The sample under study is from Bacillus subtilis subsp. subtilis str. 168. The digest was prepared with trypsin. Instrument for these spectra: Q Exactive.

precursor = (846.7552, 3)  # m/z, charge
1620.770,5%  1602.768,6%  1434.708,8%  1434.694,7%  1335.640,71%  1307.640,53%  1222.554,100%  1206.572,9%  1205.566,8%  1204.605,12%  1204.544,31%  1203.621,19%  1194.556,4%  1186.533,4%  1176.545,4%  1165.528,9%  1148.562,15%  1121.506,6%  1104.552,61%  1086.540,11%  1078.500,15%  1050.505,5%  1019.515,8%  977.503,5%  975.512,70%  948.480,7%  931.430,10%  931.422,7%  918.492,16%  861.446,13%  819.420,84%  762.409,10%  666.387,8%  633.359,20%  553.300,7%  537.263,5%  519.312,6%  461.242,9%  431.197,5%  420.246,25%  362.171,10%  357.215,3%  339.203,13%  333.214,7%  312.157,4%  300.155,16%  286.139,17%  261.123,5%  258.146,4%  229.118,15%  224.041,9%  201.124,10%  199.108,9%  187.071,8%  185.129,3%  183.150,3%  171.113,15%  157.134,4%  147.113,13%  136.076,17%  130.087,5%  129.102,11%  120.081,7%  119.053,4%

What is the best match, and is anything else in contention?
TPYVFGHEFSGIVEGVGENVSSVK
Match probability: 0.99

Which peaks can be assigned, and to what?
* 120.081 = Imm-F
* 129.102 = y1-H2O
* 130.087 = y1-NH3
* 136.076 = Imm-Y
* 147.113 = y1
* 171.113 = a2
* 187.071 = EG internal
* 199.108 = b2
* 201.124 = VE-CO internal
* 229.118 = VE internal
* 258.146 = SGI internal
* 261.123 = PY internal
* 286.139 = VEG internal
* 333.214 = y3
* 357.215 = SGIV internal
* 362.171 = b3
* 420.246 = y4
* 461.242 = b4
* 519.312 = y5
* 633.359 = y6
* 819.420 = y8
* 918.492 = y9
* 931.430 = b8
* 975.512 = y10
* 1050.505 = a9
* 1078.500 = b9
* 1086.540 = y11-H2O
* 1104.552 = y11
* 1165.528 = b10
* 1194.556 = a11
* 1203.621 = y12
* 1204.544 = b11-H2O
* 1222.554 = b11
* 1307.640 = a12
* 1335.640 = b12
* 1434.708 = b13
* 1602.768 = b15-H2O
* 1620.770 = b15

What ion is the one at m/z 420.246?
At m/z 420.246 the ion is y4, which denotes the last 4 residues (SSVK), charge 1+.

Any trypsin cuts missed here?
None.

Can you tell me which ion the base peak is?
Peak m/z 1222.554 -> b11: the first 11 residues (TPYVFGHEFSG), charge 1+.

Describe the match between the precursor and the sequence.
With a calculated m/z of 846.7552, the error comes to 0.0 ppm.